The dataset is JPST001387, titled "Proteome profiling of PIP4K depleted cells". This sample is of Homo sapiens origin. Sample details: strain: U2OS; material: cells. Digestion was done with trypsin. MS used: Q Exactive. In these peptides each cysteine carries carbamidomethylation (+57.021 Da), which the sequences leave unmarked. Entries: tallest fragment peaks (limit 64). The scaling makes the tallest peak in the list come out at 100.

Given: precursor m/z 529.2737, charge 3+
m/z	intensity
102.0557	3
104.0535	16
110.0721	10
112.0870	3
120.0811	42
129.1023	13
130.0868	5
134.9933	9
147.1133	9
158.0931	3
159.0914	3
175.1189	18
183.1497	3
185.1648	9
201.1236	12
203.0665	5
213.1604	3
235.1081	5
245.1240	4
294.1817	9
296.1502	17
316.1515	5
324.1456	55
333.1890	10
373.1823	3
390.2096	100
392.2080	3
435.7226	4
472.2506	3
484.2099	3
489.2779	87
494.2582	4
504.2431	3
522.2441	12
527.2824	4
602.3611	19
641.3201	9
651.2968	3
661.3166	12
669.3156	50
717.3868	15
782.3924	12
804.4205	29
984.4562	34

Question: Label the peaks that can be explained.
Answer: 390.2096 y4, 489.2779 y5, 324.1456 b2, 669.3156 b5, 120.0811 immonium F, 984.4562 b8, 804.4205 y8, 602.3611 y6, 175.1189 y1, 296.1502 a2, 717.3868 y7, 782.3924 b6, 661.3166 internal-PTFISD, 201.1236 internal-IS, 522.2441 b4, 333.1890 y3, 110.0721 immonium H, 641.3201 a5, 185.1648 internal-IV-CO, 316.1515 internal-ISD, 203.0665 internal-SD, 245.1240 y2-NH3, 158.0931 y1-NH3, 373.1823 y4-NH3, 472.2506 y5-NH3, 159.0914 immonium W, 213.1604 internal-IV, 112.0870 immonium R-NH3

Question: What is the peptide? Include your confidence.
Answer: HWPTFISDIVGASR [0.99]

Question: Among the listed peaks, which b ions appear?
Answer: b2, b4, b5, b6 and b8.

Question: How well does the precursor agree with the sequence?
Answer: We calculate m/z 529.2756, so the error is -3.5 ppm.

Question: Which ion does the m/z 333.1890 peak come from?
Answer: The ion at m/z 333.1890 is y3, corresponding to the last 3 residues (ASR), charge 1+.

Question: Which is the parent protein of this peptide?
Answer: Exportin-1 (XPO1, O14980), residues 145 to 158.